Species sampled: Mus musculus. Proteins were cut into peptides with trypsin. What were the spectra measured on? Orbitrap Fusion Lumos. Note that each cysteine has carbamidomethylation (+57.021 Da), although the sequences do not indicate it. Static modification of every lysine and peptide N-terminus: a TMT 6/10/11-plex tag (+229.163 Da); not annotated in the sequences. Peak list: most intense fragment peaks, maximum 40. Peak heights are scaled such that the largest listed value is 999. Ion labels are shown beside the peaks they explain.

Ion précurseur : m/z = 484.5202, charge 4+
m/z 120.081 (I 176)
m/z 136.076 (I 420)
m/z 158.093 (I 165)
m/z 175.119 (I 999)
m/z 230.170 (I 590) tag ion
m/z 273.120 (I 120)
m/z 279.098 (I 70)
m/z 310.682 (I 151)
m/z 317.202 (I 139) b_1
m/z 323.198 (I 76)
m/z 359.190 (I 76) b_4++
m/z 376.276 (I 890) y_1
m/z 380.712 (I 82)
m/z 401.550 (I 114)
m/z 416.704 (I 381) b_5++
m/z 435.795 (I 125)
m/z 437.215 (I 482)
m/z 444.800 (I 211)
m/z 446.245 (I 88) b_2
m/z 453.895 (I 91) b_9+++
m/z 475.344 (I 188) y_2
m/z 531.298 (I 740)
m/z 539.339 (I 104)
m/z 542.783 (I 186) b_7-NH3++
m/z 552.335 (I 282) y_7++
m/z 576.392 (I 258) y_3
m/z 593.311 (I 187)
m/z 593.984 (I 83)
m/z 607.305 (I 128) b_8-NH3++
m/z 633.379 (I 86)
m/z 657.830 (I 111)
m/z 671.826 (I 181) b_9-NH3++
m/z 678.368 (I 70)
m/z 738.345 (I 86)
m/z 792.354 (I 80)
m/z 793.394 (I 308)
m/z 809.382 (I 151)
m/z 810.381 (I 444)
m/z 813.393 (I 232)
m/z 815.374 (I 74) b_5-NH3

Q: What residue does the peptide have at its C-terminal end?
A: That is lysine (K).

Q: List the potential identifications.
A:
1) SERDDLREETVK (confidence 0.99)

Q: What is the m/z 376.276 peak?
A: Peak m/z 376.276 -> y_1: the last residue (K), charge 1+.